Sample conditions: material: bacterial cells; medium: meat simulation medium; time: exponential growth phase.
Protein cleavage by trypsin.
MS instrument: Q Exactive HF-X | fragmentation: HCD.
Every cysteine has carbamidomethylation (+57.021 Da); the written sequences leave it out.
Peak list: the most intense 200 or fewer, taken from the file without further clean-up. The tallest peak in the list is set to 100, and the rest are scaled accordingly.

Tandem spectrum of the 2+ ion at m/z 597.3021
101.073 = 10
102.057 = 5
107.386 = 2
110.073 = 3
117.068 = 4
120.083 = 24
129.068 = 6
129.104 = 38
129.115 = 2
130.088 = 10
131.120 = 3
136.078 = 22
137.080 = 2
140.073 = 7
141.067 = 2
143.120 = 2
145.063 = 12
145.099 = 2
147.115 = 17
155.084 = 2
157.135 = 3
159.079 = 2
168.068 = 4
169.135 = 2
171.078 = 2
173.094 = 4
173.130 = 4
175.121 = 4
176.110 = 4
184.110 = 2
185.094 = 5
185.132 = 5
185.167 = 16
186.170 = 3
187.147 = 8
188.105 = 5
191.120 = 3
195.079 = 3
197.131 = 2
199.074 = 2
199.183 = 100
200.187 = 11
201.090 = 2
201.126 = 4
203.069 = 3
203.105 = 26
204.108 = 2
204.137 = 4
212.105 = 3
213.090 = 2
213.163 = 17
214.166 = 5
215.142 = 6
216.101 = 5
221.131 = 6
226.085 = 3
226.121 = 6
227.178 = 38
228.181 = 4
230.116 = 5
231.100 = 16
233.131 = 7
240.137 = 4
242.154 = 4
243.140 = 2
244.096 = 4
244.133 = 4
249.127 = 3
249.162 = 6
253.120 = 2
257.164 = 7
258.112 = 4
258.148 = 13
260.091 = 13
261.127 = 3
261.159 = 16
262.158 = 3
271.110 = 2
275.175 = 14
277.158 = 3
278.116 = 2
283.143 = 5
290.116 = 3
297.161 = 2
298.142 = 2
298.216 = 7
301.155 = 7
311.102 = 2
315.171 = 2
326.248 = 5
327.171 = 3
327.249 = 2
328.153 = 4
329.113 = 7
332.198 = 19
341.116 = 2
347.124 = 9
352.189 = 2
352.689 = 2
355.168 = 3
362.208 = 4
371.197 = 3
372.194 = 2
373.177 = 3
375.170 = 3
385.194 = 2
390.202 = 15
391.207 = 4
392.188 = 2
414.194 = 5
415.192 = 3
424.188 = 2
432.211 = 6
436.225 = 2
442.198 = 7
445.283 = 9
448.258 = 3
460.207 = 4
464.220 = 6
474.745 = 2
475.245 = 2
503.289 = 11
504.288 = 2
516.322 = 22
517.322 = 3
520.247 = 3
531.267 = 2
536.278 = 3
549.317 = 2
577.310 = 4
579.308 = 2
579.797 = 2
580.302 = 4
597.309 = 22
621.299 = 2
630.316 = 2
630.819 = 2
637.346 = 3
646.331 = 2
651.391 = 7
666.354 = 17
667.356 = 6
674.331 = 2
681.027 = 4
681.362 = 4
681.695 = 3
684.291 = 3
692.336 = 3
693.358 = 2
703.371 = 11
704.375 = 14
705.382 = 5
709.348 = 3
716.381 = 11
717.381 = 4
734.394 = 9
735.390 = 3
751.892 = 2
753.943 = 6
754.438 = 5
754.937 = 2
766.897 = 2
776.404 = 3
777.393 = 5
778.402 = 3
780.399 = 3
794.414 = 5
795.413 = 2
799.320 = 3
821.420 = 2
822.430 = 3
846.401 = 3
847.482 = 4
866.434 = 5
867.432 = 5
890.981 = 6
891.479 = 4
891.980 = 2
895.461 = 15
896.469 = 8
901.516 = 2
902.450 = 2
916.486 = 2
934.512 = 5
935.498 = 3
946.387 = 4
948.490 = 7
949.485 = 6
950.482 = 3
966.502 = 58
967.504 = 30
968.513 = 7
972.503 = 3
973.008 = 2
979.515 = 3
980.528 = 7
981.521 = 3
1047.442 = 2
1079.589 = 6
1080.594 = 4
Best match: SGDSLW[Dioxidation]AIANK (0.90)
Mods: dioxidation on W6; Molecular formula: C51H80N14O19; Calculated mass: 1192.5724 Da; Intensity explained: 17%; Backbone bonds with an ion: 9 of 10; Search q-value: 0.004; Order taken from the database: S1-G2
Interpreted peaks:
y1-H2O: 129.104
y5: 516.322
y3: 332.198
y1: 147.115
y2: 261.159
b3: 260.091
b2: 145.063
y1-NH3: 130.088
y6: 734.394
b4: 347.124
y4: 445.283
b4-H2O: 329.113
b5-H2O: 442.198
y8: 934.512
a2: 117.068
y2-NH3: 244.133
y7: 847.482
b5: 460.207
y5 isotope: 517.322
y3-NH3: 315.171